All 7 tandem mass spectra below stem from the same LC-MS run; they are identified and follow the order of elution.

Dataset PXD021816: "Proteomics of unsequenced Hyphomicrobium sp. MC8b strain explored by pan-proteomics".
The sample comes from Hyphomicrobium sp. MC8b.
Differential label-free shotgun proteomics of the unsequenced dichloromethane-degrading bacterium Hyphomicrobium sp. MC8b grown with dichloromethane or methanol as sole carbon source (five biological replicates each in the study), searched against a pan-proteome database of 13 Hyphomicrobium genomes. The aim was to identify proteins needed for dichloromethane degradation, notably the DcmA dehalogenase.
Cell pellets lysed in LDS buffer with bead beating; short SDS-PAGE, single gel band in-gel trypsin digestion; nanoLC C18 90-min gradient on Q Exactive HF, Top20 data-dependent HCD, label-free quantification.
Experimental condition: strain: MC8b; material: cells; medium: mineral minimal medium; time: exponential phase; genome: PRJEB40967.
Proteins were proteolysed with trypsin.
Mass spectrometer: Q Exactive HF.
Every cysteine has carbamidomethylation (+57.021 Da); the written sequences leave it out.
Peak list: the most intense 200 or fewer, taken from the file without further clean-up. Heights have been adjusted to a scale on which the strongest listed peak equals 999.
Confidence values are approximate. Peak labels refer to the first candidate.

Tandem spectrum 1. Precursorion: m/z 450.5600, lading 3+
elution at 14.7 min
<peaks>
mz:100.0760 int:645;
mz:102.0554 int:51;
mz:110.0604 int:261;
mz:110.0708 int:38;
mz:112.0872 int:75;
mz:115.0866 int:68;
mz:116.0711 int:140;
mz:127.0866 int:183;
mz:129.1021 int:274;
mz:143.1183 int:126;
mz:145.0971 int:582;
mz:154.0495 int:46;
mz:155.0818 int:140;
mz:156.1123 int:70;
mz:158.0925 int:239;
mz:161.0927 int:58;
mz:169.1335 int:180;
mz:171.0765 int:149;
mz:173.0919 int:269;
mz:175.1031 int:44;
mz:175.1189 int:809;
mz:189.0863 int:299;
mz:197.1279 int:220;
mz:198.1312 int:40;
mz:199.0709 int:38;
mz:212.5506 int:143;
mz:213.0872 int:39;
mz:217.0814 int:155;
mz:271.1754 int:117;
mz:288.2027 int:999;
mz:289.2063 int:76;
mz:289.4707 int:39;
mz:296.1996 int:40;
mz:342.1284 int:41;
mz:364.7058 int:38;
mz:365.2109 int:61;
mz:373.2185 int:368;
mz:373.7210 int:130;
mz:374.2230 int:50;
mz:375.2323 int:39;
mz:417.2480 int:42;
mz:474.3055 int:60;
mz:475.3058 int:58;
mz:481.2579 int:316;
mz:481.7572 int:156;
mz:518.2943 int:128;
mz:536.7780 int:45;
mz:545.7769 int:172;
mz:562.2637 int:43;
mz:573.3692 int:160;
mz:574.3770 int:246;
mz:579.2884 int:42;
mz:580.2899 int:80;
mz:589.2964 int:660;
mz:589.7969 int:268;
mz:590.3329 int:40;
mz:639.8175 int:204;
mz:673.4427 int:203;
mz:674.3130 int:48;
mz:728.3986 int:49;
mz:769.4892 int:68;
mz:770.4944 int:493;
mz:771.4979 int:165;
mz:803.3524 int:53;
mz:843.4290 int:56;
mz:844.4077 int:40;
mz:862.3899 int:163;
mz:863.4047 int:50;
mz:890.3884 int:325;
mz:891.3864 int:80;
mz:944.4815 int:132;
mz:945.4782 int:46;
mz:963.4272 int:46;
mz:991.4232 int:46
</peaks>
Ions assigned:
- imm E, 102.0554
- imm R-NH3, 112.0872
- a2, 145.0971
- b2-H2O, 155.0818
- y1-NH3, 158.0925
- int TS-CO, 161.0927
- int TS-H2O, 171.0765
- b2, 173.0919
- y1, 175.1189
- int TS, 189.0863
- int SE-H2O, 199.0709
- int SE, 217.0814
- y2-NH3, 271.1754
- y2, 288.2027
- y2 isotope, 289.2063
- y6-NH3^2, 364.7058
- y6^2, 373.2185
- y6^2 isotope, 373.7210
- y6^2 2nd isotope, 374.2230
- y3, 417.2480
- y8^2, 481.2579
- y8^2 isotope, 481.7572
- y4, 518.2943
- y9-H2O^2, 536.7780
- y9^2, 545.7769
- y10-H2O^2, 580.2899
- y10^2, 589.2964
- y10^2 isotope, 589.7969
- y11^2, 639.8175
- y6-NH3, 728.3986
- y7-NH3, 843.4290
- y8-NH3, 944.4815
- y8-NH3 isotope, 945.4782
Suggested sequence: ATSETDRATELR
Match confidence: high
Precursor mass error: -0.1 ppm
Likely also present: KPVVVVTR/2 at m/z 449.30, with y3 375.2323, y4 474.3055, y5 573.3692, y7 769.4892

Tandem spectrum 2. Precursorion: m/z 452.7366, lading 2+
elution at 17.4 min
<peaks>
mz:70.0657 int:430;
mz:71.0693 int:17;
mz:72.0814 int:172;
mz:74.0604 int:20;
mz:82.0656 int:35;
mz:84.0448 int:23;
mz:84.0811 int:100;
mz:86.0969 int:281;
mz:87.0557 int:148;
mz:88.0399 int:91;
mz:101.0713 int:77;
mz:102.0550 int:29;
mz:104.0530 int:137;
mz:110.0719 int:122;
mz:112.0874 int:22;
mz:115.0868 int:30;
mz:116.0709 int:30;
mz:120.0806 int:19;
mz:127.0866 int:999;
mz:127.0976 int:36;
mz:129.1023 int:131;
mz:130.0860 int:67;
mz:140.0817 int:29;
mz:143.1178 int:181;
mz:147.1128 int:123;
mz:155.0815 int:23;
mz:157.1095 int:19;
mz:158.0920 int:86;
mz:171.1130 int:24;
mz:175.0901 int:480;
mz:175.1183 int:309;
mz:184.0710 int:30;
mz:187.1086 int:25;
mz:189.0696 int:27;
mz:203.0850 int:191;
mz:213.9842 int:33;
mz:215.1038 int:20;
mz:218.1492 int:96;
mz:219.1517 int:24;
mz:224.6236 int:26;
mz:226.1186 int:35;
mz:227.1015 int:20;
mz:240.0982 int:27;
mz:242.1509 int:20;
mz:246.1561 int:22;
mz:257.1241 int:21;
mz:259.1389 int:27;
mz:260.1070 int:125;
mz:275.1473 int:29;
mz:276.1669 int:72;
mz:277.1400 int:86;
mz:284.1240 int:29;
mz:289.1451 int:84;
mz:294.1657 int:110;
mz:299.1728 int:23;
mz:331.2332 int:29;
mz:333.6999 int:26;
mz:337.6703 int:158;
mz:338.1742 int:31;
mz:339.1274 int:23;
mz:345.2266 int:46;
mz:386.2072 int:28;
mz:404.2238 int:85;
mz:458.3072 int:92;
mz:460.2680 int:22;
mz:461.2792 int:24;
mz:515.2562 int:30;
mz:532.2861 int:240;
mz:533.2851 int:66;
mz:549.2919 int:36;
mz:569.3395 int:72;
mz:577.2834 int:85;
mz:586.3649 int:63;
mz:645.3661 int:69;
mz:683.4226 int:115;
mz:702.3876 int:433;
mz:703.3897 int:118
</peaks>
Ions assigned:
- imm T, 74.0604
- imm Q-NH3, 84.0448
- imm L/I, 86.0969
- imm Q, 101.0713
- imm M, 104.0530
- imm R-NH3, 112.0874
- y1-H2O, 157.1095
- y1-NH3, 158.0920
- a2, 175.0901
- y1, 175.1183
- b2, 203.0850
- y2-NH3, 259.1389
- b3, 260.1070
- y2, 276.1669
- int GIQ, 299.1728
- y3, 404.2238
- y4-NH3, 515.2562
- y4, 532.2861
- y4 isotope, 533.2851
- y5, 645.3661
- y6, 702.3876
- y6 isotope, 703.3897
Suggested sequence: AMGIQQTR
Match confidence: high
Precursor mass error: -1.1 ppm

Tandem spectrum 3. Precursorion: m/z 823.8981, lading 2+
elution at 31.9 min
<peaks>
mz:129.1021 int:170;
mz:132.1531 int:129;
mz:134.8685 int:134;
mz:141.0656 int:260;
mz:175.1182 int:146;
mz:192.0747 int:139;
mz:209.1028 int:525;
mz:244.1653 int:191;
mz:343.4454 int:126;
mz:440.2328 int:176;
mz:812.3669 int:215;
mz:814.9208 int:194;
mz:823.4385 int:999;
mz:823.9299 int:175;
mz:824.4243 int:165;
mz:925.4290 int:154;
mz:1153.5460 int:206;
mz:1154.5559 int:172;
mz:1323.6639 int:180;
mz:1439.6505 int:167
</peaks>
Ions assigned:
- y1, 175.1182
- b2, 209.1028
- y3, 440.2328
- y7, 812.3669
- y8, 925.4290
- y10, 1153.5460
- y10 isotope, 1154.5559
- y12, 1323.6639
Suggested sequence: AHDGIDLIGEGEHQR
Match confidence: fairly high
Precursor mass error: +0.5 ppm

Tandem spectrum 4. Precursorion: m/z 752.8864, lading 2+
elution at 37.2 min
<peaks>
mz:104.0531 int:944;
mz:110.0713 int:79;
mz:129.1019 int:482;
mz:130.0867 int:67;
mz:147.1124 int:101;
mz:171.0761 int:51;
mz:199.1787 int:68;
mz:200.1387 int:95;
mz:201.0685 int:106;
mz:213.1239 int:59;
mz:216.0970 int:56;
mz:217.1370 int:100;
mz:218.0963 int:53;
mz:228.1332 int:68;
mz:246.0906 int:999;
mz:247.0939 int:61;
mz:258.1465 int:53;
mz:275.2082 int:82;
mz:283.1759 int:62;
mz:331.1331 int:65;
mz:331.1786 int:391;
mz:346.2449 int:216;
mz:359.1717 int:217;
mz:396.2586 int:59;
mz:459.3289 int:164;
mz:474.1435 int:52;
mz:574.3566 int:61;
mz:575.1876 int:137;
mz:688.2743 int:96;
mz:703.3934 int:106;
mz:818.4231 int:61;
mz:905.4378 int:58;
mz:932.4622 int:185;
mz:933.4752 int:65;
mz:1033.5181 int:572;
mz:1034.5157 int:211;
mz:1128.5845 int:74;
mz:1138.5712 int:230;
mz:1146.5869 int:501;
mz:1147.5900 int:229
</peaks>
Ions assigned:
- imm M, 104.0531
- y1-H2O, 129.1019
- y1-NH3, 130.0867
- y1, 147.1124
- int AK, 200.1387
- int TN, 216.0970
- a3, 218.0963
- b3, 246.0906
- b3 isotope, 247.0939
- y2, 275.2082
- a4, 331.1786
- y3, 346.2449
- b4, 359.1717
- y4, 459.3289
- int NDED, 474.1435
- y5, 574.3566
- y6, 703.3934
- y7, 818.4231
- y8, 932.4622
- y9, 1033.5181
- y9 isotope, 1034.5157
- y10-H2O, 1128.5845
- y10, 1146.5869
- y10 isotope, 1147.5900
Suggested sequence: GGMILTNDEDIAKK
Match confidence: high
Precursor mass error: -1.4 ppm

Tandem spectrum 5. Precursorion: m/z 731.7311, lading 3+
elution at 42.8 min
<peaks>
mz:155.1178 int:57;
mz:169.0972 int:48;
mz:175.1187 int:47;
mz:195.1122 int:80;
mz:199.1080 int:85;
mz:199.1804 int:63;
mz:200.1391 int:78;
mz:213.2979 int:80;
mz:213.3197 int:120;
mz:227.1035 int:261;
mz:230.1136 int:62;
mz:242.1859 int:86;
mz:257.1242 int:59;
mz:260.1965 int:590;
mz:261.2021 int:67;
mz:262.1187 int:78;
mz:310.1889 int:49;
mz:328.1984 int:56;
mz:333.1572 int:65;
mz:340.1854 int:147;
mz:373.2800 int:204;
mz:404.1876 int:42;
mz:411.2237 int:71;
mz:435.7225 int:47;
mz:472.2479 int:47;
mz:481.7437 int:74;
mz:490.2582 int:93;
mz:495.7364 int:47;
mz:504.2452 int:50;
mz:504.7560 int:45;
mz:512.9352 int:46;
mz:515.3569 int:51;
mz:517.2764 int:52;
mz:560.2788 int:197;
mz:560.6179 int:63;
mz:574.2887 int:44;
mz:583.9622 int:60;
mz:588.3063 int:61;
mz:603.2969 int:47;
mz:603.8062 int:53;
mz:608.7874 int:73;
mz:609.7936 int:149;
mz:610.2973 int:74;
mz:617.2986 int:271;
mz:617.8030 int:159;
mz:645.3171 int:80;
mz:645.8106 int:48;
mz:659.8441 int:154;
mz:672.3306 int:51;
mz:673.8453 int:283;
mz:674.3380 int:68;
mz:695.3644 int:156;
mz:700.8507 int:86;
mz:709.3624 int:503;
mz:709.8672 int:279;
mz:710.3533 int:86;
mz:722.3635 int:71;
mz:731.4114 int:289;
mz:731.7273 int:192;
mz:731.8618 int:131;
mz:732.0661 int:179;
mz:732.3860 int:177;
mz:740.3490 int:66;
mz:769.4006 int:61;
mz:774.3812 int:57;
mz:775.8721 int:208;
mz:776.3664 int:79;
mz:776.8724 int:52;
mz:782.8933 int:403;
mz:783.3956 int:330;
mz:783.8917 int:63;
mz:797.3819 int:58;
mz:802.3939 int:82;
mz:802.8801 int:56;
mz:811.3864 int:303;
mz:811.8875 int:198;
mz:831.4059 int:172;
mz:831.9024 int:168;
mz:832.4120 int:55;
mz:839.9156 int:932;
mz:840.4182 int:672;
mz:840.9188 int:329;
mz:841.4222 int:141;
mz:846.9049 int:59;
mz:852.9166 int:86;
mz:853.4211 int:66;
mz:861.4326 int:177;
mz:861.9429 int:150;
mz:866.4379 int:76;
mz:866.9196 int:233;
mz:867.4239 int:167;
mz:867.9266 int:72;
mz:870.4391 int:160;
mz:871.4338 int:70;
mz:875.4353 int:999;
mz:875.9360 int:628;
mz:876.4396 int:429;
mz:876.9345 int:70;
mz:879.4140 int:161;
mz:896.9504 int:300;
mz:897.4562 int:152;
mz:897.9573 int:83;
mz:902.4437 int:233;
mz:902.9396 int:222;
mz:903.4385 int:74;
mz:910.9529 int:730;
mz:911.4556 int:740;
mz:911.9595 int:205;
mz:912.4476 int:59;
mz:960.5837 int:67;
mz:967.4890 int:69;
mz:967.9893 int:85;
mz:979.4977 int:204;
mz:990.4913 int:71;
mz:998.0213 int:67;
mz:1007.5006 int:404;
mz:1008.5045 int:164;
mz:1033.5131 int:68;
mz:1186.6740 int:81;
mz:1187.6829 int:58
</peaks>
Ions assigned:
- int PE-CO, 199.1080
- b2, 200.1391
- int PE, 227.1035
- y2-H2O, 242.1859
- int NAA, 257.1242
- y2, 260.1965
- y2 isotope, 261.2021
- int FN, 262.1187
- b3-H2O, 310.1889
- b3, 328.1984
- int AFN, 333.1572
- int PEL, 340.1854
- y3, 373.2800
- int PELA, 411.2237
- b7^2, 435.7225
- b8-NH3^2, 495.7364
- y5, 515.3569
- b10-NH3^2, 608.7874
- b10^2, 617.2986
- b10^2 isotope, 617.8030
- int PELAFN, 672.3306
- b11^2, 673.8453
- b12-NH3^2, 700.8507
- b12^2, 709.3624
- b12^2 isotope, 709.8672
- precursor^3, 731.7273
- precursor^3 isotope, 732.0661
- b13-NH3^2, 774.3812
- b13^2, 782.8933
- b13^2 isotope, 783.3956
- b13^2 2nd isotope, 783.8917
- b14-NH3^2, 831.4059
- b14-NH3^2 isotope, 831.9024
- b14^2, 839.9156
- b14^2 isotope, 840.4182
- b14^2 2nd isotope, 840.9188
- b14^2 3rd isotope, 841.4222
- b15-H2O^2, 866.4379
- b15-NH3^2, 866.9196
- b15-NH3^2 isotope, 867.4239
- b15-NH3^2 2nd isotope, 867.9266
- b7, 870.4391
- b15^2, 875.4353
- b15^2 isotope, 875.9360
- b15^2 2nd isotope, 876.4396
- b15^2 3rd isotope, 876.9345
- b16-NH3^2, 902.4437
- b16-NH3^2 isotope, 902.9396
- b16-NH3^2 2nd isotope, 903.4385
- b16^2, 910.9529
- b16^2 isotope, 911.4556
- b16^2 2nd isotope, 911.9595
- y9, 960.5837
- b17^2, 967.4890
- b17^2 isotope, 967.9893
- a8, 979.4977
- b8, 1007.5006
- b8 isotope, 1008.5045
- y11, 1186.6740
- y11 isotope, 1187.6829
Suggested sequence: KAQEEQRHPELAFNAALLK
Match confidence: high
Precursor mass error: +0.6 ppm

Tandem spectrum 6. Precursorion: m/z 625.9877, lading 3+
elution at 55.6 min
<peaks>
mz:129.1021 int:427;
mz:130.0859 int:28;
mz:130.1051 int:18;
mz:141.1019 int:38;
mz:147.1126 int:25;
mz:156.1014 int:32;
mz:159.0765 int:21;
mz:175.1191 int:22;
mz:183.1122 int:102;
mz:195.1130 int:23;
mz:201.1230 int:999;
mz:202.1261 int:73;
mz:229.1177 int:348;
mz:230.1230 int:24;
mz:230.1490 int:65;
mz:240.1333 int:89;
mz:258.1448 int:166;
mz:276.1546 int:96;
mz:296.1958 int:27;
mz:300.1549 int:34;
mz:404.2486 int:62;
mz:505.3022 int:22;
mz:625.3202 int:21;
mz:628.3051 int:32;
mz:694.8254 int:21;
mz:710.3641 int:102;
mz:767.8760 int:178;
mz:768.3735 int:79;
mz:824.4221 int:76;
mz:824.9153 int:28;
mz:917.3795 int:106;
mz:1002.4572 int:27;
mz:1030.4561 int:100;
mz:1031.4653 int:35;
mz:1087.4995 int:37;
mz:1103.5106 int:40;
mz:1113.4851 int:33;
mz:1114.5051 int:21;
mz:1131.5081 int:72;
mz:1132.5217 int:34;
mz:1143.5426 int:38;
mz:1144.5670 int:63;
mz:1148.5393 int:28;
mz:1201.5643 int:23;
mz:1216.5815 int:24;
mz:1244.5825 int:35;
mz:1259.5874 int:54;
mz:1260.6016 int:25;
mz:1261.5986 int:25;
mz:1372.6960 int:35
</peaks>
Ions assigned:
- y1-H2O, 129.1021
- y1-NH3, 130.0859
- y1-H2O isotope, 130.1051
- y1, 147.1126
- a2, 201.1230
- a2 isotope, 202.1261
- b2, 229.1177
- b2 isotope, 230.1230
- int TK, 230.1490
- y2-H2O, 258.1448
- y2, 276.1546
- int IDA, 300.1549
- y3, 404.2486
- y4, 505.3022
- y12^2, 710.3641
- y13^2, 767.8760
- y13^2 isotope, 768.3735
- y14^2, 824.4221
Suggested sequence: DLIDAVARDCELTKEK
Match confidence: fairly high
Precursor mass error: +0.3 ppm

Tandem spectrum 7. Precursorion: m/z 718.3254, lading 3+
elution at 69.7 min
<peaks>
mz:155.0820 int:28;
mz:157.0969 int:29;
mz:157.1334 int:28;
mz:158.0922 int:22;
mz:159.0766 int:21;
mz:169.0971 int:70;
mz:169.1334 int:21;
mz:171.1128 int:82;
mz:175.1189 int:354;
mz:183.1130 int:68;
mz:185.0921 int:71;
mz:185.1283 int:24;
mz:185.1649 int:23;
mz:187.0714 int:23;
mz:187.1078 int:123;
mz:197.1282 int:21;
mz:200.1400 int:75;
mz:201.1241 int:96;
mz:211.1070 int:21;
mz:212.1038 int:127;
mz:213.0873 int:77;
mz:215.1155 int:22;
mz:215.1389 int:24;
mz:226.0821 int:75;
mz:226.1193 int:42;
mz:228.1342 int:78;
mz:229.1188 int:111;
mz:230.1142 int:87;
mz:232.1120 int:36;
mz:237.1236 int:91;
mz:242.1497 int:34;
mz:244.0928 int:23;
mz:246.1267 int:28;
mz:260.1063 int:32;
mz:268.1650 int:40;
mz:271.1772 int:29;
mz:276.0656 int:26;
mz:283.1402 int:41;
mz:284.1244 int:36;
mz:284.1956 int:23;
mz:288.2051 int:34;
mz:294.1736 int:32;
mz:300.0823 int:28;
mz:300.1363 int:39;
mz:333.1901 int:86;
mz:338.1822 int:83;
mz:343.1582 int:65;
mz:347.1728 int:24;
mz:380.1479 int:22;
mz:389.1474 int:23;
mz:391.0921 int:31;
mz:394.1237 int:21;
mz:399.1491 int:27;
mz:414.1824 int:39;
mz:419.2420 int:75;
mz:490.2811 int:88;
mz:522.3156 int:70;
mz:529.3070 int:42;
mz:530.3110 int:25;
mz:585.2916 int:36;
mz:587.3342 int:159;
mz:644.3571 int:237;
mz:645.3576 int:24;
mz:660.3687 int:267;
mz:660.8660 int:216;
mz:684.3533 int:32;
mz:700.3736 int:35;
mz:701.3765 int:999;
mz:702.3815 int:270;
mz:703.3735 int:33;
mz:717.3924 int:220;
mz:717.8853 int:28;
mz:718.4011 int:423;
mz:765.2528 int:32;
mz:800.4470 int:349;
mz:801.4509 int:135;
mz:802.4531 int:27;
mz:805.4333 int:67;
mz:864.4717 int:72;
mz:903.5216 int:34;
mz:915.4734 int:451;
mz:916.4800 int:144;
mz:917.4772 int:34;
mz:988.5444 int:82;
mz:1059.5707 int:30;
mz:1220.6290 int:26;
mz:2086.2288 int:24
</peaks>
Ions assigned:
- int GP, 155.0820
- int VG, 157.0969
- y1-NH3, 158.0922
- int AS, 159.0766
- int PA, 169.0971
- y1, 175.1189
- int NI-CO, 200.1400
- int VE-CO, 201.1241
- int VE-H2O, 211.1070
- int GGP, 212.1038
- int EN-H2O, 226.0821
- int GPA, 226.1193
- int NI, 228.1342
- int VE, 229.1188
- int CV-CO, 232.1120
- int EN, 244.0928
- int CV, 260.1063
- y2-NH3, 271.1772
- int DC, 276.0656
- int GGPA, 283.1402
- y2, 288.2051
- y5^2, 294.1736
- int PAM, 300.1363
- int SYE, 380.1479
- int CVE, 389.1474
- y3, 419.2420
- y4, 490.2811
- y5, 587.3342
- y6, 644.3571
- y6 isotope, 645.3576
- y7-NH3, 684.3533
- y7, 701.3765
- y7 isotope, 702.3815
- b7-H2O, 765.2528
- y8, 800.4470
- y8 isotope, 801.4509
- y8 2nd isotope, 802.4531
- y9, 915.4734
- y9 isotope, 916.4800
- y9 2nd isotope, 917.4772
Suggested sequence: GASYEDCVENIDVGGPAMIR
Match confidence: fairly high
Precursor mass error: -1.0 ppm